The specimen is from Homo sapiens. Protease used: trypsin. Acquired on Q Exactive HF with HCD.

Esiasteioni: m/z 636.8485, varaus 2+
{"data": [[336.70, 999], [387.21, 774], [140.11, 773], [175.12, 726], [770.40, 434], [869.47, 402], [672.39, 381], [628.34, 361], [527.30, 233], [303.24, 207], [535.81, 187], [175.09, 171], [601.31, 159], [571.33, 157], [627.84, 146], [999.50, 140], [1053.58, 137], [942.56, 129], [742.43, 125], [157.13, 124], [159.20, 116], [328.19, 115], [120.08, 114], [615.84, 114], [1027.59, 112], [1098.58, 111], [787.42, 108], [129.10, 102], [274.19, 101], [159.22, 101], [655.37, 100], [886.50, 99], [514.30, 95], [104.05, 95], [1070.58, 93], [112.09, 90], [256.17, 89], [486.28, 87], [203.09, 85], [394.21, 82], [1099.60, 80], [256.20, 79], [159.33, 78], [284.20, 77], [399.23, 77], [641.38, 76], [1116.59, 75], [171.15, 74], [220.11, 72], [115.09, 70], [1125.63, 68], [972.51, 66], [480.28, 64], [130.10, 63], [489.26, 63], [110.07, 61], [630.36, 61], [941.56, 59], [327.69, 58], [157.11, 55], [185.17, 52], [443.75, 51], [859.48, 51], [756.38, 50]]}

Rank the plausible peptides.
MAK[+56.0262]VDQNRVR
How sure: 90%

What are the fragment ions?
175.12 y1
274.19 y2
672.39 y5
336.70 y5(2+)
787.42 y6
394.21 y6(2+)
886.50 y7
443.75 y7(2+)
535.81 y8(2+)
571.33 y9(2+)
203.09 b2
387.21 b3
486.28 b4
601.31 b5
999.50 b8
1098.58 b9
157.11 y1-H2O
655.37 y5-NH3
328.19 y5-NH3(2+)
770.40 y6-NH3
869.47 y7-NH3
1053.58 y8-NH3
175.09 a2
1070.58 a9
627.84 prec-H2O(2+)
628.34 prec-NH3(2+)
256.17 internal AK[+56.0262]
256.20 internal K[+56.0262]V-CO
284.20 internal K[+56.0262]V
399.23 internal K[+56.0262]VD
104.05 imm(M)
112.09 imm(R-NH3)

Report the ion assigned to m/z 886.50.
What appears at m/z 886.50 is y7, namely the last 7 residues (VDQNRVR), charge 1+.

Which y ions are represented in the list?
y1, y2, y5, y6, y7, y8 and y9.

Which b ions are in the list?
b2, b3, b4, b5, b8 and b9.

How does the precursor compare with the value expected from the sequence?
That is an error of +4.4 ppm, since the calculated m/z is 636.8457.